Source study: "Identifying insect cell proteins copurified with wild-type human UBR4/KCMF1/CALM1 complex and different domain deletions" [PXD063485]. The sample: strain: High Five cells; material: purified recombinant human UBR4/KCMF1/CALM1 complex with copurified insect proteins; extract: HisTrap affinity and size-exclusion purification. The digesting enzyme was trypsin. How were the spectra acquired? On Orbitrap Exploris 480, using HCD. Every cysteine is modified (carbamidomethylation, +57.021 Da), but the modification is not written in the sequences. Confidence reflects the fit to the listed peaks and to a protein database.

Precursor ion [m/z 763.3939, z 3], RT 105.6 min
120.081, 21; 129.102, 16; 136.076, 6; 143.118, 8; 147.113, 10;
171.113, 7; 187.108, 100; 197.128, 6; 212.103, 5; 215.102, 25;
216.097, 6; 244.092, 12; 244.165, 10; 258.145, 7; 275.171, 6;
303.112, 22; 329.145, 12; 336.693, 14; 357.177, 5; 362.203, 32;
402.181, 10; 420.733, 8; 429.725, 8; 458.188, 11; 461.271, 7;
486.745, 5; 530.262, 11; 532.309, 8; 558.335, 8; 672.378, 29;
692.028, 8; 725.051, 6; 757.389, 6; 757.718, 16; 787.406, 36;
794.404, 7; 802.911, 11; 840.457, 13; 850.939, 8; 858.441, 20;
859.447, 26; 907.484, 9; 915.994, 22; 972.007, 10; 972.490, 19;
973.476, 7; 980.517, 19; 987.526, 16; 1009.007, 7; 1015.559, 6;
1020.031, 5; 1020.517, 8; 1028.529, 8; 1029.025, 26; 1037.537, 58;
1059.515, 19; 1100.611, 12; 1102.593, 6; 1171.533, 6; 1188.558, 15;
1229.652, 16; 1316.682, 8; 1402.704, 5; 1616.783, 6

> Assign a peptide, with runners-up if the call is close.
DVNELLRFIESNADNGRTPK
Conf.: very strong
Other possibilities: none close

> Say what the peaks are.
120.08 = imm F, 129.10 = y1-H2O, 147.11 = y1, 187.11 = a2, 215.10 = b2, 216.10 = internal-NE-CO, 244.09 = internal-NE, 244.17 = y2, 329.15 = b3, 336.69 = y6++, 357.18 = internal-NEL, 420.73 = b7++, 429.73 = y8++, 458.19 = b4, 486.75 = y9++, 530.26 = y10++, 558.34 = y5, 672.38 = y6, 692.03 = y18+++, 725.05 = y19+++, 757.39 = parent-H2O+++, 757.72 = parent-NH3+++, 787.41 = y7, 794.40 = y14-NH3++, 802.91 = y14++, 840.46 = b7, 850.94 = y15-NH3++, 858.44 = y8, 859.45 = y15++, 907.48 = y16-NH3++, 915.99 = y16++, 972.01 = y17-NH3++, 972.49 = y9, 980.52 = y17++, 987.53 = b8, 1028.53 = y18-H2O++, 1029.03 = y18-NH3++, 1037.54 = y18++, 1059.52 = y10, 1100.61 = b9, 1171.53 = y11-NH3, 1188.56 = y11, 1229.65 = b10, 1316.68 = b11, 1616.78 = b14